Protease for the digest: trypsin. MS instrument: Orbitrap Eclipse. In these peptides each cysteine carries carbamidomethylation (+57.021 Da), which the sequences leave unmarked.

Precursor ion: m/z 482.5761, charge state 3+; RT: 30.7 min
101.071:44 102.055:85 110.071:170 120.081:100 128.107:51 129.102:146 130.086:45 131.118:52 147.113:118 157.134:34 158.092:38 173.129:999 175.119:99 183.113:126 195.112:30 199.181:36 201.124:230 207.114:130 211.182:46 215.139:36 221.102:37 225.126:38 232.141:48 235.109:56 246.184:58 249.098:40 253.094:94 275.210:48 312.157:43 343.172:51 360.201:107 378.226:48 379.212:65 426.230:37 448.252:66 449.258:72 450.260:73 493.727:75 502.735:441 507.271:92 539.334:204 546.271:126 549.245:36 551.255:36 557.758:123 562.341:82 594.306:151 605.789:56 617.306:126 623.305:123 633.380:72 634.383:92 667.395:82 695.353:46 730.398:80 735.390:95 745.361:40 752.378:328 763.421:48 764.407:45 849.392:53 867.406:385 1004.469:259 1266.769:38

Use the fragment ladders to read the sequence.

The precursor ion (m/z 482.5761, charge 3+) has a neutral mass of 1444.706 Da.

The y ladder begins at 19.018 (water plus a proton) and is read from the C-terminus:
y1 175.119: +156.101 = R
y2 232.141: +57.022 = G
y3 360.201: +128.060 = Q
y4 507.271: +147.070 = F
y5 594.306: +87.035 = S
y6 695.353: +101.047 = T
y7 752.378: +57.025 = G
y8 867.406: +115.028 = D
y9 1004.469: +137.063 = H
What is left from the last y ion to MH+: 441.24 = a gap that this step does not resolve

The steps fix (441.24 Da)HDGTSFQGR, where a mass stands for residues that they leave open.

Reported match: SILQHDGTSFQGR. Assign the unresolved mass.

SILQ weighs 441.259, for the gap of 441.24.
Peptide mass: 1444.706 Da (calculated).

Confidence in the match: very high, 99%
Identified fragments: imm. Q (101.071), imm. H (110.071), imm. F (120.081), y1-17 (158.092), a2 (173.129), y1 (175.119), b2-18 (183.113), b2 (201.124), int SF-28 (207.114), y2 (232.141), int SF (235.109), int HD (253.094), y3-17 (343.172), y3 (360.201), int LQH (379.212), y9-18(2+) (493.727), y9(2+) (502.735), y4 (507.271), y10-18(2+) (557.758), y5 (594.306), y11(2+) (623.305), y6 (695.353), y7 (752.378), y8-18 (849.392), y8 (867.406), y9 (1004.469)